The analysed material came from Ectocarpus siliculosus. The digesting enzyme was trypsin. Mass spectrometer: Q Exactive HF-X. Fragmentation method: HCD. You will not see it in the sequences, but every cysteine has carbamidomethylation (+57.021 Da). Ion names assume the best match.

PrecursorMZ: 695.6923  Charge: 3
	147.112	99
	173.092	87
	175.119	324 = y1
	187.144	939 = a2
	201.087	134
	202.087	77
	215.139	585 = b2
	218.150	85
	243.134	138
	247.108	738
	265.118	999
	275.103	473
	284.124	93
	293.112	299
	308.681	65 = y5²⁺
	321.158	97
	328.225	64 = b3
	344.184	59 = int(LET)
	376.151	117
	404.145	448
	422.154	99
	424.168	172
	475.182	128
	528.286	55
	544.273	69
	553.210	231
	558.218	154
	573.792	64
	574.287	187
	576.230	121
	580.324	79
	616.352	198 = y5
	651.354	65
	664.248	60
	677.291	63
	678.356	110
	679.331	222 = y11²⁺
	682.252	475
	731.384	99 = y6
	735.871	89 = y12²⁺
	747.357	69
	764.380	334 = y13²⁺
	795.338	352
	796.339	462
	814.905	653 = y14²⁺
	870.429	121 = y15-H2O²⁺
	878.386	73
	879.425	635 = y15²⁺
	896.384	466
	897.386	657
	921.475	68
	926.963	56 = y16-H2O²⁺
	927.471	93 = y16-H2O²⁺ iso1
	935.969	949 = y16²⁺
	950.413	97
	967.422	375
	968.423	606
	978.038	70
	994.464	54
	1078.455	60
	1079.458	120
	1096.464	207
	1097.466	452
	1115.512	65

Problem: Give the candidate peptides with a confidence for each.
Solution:
#1 TLLETGLGYYKDDSPTRR, 99%

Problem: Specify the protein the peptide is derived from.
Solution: Uncharacterized protein (Esi_0198_0026, D8LHQ3), residues 176 to 193.

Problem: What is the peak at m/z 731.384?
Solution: The peak at m/z 731.384 belongs to y6, i.e. the last 6 residues (DSPTRR), charge 1+.

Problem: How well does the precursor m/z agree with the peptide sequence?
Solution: A theoretical m/z of 695.6919 puts the error at +0.6 ppm.